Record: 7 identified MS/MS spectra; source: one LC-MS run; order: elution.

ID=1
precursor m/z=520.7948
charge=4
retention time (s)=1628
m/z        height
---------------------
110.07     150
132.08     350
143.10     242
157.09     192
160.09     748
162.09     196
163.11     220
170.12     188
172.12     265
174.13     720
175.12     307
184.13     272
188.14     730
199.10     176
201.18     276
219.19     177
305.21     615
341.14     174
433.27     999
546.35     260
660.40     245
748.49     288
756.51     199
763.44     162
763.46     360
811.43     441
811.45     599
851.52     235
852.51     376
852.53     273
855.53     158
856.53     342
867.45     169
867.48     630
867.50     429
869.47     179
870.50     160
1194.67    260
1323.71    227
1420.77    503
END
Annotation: 175.12 = y1, 341.14 = int. NPE, 433.27 = b1, 546.35 = b2, 660.40 = b3, 811.45 = y9, 869.47 = b5-NH3, 1194.67 = y12, 1323.71 = y13, 1420.77 = y14
First choice: [iTRAQ8plex]-QLNPENIRPGGPAGLSR
Confidence: fairly confident, 90%
Chemical formula: C82[13C]7H150N29[15N]O27

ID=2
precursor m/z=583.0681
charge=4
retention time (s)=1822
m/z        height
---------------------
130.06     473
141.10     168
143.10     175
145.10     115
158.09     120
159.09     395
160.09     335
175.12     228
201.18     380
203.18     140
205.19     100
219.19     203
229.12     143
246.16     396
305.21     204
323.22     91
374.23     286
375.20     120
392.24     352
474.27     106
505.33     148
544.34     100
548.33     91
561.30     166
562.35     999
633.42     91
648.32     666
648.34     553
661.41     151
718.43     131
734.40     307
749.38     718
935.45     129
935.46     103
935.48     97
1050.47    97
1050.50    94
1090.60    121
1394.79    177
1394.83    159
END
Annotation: 158.09 = y1-NH3, 159.09 = imm(W), 175.12 = y1, 229.12 = y2-NH3, 246.16 = y2, 305.21 = cleaved tag, 375.20 = y3, 392.24 = b1, 474.27 = y4, 505.33 = b2, 544.34 = b3-H2O, 548.33 = int. K[iTRAQ8plex]D, 561.30 = y5, 562.35 = b3, 633.42 = a4, 648.32 = y6, 661.41 = b4, 718.43 = b5, 749.38 = y7, 935.46 = y8, 1050.47 = y9, 1394.79 = b8
First choice: [iTRAQ8plex]-SLGVGEK[iTRAQ8plex]DWTSSVEAR
Confidence: confident, 99%
Chemical formula: C87[13C]14H165N27[15N]2O33

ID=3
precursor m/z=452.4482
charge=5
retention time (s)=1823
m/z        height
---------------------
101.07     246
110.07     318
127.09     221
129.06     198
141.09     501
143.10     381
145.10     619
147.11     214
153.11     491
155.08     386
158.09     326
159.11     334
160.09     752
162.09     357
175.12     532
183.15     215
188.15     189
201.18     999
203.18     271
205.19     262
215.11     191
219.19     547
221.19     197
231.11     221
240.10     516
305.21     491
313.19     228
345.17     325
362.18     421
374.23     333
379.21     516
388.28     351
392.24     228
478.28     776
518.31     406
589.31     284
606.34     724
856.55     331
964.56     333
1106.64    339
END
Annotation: 158.09 = y1-NH3, 175.12 = y1, 240.10 = b2-H2O, 518.31 = y6^2, 964.56 = y5, 1106.64 = y7
First choice: [Acetyl]-SQAEFDK[iTRAQ8plex]AAEEVK[iTRAQ8plex]R
Confidence: fairly confident, 90%
Chemical formula: C84[13C]14H160N26[15N]2O32

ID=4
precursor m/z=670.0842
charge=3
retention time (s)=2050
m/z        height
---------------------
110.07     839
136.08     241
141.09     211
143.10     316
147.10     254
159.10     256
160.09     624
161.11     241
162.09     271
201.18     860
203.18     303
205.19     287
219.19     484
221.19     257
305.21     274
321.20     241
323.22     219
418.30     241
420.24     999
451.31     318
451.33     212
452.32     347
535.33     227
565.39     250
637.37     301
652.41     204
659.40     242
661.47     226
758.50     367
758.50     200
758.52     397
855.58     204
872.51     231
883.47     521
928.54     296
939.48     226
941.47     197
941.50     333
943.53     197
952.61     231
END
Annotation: 451.31 = y1, 659.40 = b4, 758.50 = y4, 872.51 = b7, 952.61 = y6
First choice: [iTRAQ8plex]-SGPIVGGALPPPPIK[iTRAQ8plex]
Confidence: fairly confident, 90%
Chemical formula: C80[13C]14H158N22[15N]2O23

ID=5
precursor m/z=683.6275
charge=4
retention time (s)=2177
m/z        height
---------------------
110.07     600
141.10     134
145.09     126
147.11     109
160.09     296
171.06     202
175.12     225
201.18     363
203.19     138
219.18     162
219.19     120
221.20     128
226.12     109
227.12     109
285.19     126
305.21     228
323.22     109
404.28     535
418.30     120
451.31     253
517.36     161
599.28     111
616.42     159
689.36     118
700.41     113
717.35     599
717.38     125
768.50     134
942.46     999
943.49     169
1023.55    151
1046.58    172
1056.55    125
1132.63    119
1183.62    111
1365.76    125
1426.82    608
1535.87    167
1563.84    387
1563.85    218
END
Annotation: 110.07 = imm(H), 175.12 = y1, 226.12 = int. PQ, 404.28 = b1, 517.36 = b2, 616.42 = b3, 717.35 = y6, 942.46 = y8, 1426.82 = b10, 1535.87 = a11, 1563.85 = b11
First choice: [iTRAQ8plex]-VLVLEDRAPEHIIPQPTQTDR
Confidence: fairly confident, 90%
Chemical formula: C113[13C]7H199N34[15N]O37

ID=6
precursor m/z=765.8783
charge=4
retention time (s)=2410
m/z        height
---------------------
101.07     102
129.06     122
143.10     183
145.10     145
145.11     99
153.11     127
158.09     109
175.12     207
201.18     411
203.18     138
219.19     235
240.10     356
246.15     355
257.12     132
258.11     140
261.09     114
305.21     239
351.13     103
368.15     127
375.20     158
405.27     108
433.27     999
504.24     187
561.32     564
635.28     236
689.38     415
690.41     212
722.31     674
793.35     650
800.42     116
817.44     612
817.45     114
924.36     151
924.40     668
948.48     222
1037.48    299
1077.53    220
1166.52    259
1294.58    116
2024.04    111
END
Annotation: 101.07 = imm(Q), 158.09 = y1-NH3, 175.12 = y1, 240.10 = int. EQ-H2O, 246.15 = y2, 257.12 = int. QQ, 258.11 = int. EQ, 261.09 = int. ME, 375.20 = y3, 405.27 = a1, 433.27 = b1, 504.24 = y4, 561.32 = b2, 635.28 = y5, 689.38 = b3, 690.41 = int. QEK[iTRAQ8plex], 722.31 = y6, 793.35 = y7, 800.42 = b4-NH3, 817.45 = b4, 924.40 = y8, 948.48 = b5, 1037.48 = y9, 1077.53 = b6, 1166.52 = y10, 1294.58 = y11, 2024.04 = b11
First choice: [iTRAQ8plex]-QQQQMEQEK[iTRAQ8plex]QELMASMEEAR
Confidence: confident, 99%
Chemical formula: C111[13C]14H210N36[15N]2O44S3

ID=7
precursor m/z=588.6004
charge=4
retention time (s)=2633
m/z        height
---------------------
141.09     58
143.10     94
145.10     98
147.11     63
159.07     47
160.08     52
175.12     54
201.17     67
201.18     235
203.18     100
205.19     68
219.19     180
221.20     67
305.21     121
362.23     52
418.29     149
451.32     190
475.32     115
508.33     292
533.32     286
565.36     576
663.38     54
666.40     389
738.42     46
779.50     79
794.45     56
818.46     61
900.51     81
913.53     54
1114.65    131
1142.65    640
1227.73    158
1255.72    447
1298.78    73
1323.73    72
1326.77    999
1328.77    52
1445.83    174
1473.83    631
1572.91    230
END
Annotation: 159.07 = int. TG, 305.21 = cleaved tag, 418.29 = b1, 451.32 = y1, 508.33 = y2, 533.32 = b2, 565.36 = y3, 666.40 = y4, 779.50 = y5, 818.46 = b4, 900.51 = b5-NH3, 913.53 = b14-H2O^2, 1114.65 = a7, 1142.65 = b7, 1227.73 = a8, 1255.72 = b8, 1326.77 = b9, 1445.83 = a10, 1473.83 = b10, 1572.91 = b11
First choice: [iTRAQ8plex]-LDERVPQIAFVITGGK[iTRAQ8plex]
Confidence: confident, 99%
Chemical formula: C93[13C]14H179N27[15N]2O29

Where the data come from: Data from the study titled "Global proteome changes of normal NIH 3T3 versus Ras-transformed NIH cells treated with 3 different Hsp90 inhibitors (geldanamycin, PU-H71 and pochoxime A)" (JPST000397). Sample: Mus musculus. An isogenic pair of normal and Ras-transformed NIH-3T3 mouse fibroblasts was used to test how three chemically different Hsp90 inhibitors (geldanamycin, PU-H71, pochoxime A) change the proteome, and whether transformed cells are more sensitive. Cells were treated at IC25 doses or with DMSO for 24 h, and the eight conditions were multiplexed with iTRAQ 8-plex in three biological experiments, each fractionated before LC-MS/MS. Sample details: material: cultured fibroblast cells; time: 24 h treatment; medium: DMEM with 10% fetal bovine serum; mixed in run: normal NIH-3T3 and Ras-transformed NIH-3T3 cells treated with vehicle (DMSO), geldanamycin, PU-H71 or pochoxime A. Protease: trypsin. Data acquired on TripleTOF 5600.